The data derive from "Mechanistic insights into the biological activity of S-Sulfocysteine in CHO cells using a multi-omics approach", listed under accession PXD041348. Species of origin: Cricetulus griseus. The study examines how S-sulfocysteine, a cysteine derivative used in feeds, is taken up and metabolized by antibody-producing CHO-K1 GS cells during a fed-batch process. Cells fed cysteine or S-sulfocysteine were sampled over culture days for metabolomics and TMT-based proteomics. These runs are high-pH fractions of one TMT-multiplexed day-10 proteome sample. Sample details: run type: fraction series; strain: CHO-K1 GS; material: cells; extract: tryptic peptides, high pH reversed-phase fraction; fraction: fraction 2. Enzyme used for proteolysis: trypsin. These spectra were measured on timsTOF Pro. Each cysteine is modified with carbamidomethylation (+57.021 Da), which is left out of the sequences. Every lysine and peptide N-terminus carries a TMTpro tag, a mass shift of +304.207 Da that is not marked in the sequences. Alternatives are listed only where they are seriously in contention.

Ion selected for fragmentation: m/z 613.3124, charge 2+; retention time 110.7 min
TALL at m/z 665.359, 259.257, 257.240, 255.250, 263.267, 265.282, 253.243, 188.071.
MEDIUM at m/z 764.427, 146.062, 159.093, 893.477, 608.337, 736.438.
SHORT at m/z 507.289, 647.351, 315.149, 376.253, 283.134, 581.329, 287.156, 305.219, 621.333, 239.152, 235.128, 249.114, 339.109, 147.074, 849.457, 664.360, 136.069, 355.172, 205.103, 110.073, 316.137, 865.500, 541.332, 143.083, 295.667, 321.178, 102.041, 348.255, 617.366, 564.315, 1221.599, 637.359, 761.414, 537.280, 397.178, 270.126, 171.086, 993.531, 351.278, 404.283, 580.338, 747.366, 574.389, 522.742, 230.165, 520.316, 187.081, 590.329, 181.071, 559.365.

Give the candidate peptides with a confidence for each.
* AMTGVEQW (fairly high, 95%)

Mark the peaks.
159.093: W immonium
348.255: a1
376.253: b1
507.289: b2
580.338: a3
590.329: b3-H2O
608.337: b3
647.351: b4-H2O
665.359: b4
764.427: b5
893.477: b6